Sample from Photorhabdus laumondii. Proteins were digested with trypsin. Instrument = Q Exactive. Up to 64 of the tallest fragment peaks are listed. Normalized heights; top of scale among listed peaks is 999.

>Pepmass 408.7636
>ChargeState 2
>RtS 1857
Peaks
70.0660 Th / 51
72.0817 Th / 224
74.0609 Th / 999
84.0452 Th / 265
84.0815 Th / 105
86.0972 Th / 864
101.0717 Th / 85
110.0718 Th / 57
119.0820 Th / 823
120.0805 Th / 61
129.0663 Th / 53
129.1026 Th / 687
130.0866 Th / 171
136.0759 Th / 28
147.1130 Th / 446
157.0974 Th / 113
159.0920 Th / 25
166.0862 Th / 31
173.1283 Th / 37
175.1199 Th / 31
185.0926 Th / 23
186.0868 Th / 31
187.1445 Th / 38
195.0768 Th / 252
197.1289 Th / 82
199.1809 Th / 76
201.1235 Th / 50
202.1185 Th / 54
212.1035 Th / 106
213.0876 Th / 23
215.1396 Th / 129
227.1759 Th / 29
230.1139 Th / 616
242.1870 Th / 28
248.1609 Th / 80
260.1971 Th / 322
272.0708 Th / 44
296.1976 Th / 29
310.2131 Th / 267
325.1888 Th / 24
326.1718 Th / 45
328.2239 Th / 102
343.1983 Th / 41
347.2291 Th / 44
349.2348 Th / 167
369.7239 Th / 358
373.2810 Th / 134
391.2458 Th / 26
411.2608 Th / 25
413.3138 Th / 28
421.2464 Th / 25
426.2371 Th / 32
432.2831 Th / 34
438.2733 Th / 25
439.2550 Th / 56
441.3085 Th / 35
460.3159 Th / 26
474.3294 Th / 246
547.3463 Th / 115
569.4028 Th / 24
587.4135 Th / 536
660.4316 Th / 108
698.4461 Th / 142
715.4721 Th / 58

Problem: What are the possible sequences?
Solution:
- TQITLLK [99%]

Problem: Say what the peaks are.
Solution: a1 = 74.06, immonium L/I = 86.10, y1-H2O = 129.10, b2 = 230.11, y5 = 587.41, y1 = 147.11, y2 = 260.20, int ITL-H2O = 310.21, immonium Q-NH3 = 84.05, y4 = 474.33, y1-NH3 = 130.09, y6-H2O++ = 349.23, y6-NH3 = 698.45, y3 = 373.28, int IT = 215.14, b2-H2O = 212.10, immonium K-NH3 = 84.08, int ITL = 328.22, immonium Q = 101.07, int IT-H2O = 197.13, int LL-CO = 199.18, y6 = 715.47, a2 = 202.12, b3-NH3 = 326.17, b3 = 343.20, int IT-CO = 187.14, int ITLL = 441.31, b4-H2O = 426.24, int LL = 227.18, y2-H2O = 242.19, b3-H2O = 325.19, y5-H2O = 569.40, b2-NH3 = 213.09
Probably co-isolated: SALSIISK, charge 2, m/z 409.75; its peaks: y3 = 347.23, y4 = 460.32, y5 = 547.35, y6 = 660.43